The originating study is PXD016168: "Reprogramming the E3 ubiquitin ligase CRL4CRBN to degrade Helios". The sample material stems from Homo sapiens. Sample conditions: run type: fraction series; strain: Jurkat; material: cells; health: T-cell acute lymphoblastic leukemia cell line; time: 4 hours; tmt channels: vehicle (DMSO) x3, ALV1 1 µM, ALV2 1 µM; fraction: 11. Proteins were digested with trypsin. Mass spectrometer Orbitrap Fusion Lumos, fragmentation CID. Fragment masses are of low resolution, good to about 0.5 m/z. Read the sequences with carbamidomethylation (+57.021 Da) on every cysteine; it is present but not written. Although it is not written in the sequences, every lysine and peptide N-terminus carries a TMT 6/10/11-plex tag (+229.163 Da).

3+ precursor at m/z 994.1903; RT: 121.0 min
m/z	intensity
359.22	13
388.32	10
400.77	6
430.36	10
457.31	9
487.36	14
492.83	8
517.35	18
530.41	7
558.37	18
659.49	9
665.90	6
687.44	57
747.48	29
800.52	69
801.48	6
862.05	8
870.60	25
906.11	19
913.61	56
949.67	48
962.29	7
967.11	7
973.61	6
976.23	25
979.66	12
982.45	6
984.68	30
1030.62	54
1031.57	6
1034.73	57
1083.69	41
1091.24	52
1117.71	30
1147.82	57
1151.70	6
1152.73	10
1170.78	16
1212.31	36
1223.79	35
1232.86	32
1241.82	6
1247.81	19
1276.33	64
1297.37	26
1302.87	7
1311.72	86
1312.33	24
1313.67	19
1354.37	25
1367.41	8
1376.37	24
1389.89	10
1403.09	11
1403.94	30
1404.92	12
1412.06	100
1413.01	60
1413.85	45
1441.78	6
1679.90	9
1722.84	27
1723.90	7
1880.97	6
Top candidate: EAGAELLAVSAPALQGSRPGETEENVR, near certain
Modifications: only the fixed ones | Calculated monoisotopic mass: 2979.5464 Da | Intensity explained: 76% | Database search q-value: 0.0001 | Protein: ATPase family gene 2 protein homolog B (AFG2B, Q9BVQ7) | Precursor neutral mass: 2979.549 Da
Peak annotations: 359.22 is b1+, 388.32 is y3+, 400.77 is b6++, 430.36 is b2+, 457.31 is b7++, 487.36 is b3+, 492.83 is b8++, 517.35 is y4+, 530.41 is a4+, 558.37 is b4+, 659.49 is a5+, 665.90 is y12++, 687.44 is b5+, 747.48 is y6+, 800.52 is b6+, 801.48 is b6+ 13C, 870.60 is y16++, 906.11 is y17++, 913.61 is b7+, 949.67 is y18++, 967.11 is b18-H2O++, 976.23 is b18++, 984.68 is b8+, 1030.62 is y9+, 1031.57 is y9+ 13C, 1034.73 is y20++, 1083.69 is b9+, 1091.24 is y21++, 1117.71 is b21++, 1147.82 is y22++, 1152.73 is b10-H2O+, 1170.78 is b10+, 1212.31 is y23++, 1223.79 is b11-H2O+ or b23-H2O++, 1232.86 is b23++, 1241.82 is b11+, 1247.81 is y24++, 1276.33 is y25++, 1297.37 is b24++, 1302.87 is y26-H2O++, 1311.72 is y26++, 1313.67 is y12-NH3+, 1354.37 is b25++, 1403.94 is b26++, 1441.78 is y13-NH3+, 1880.97 is y18-NH3+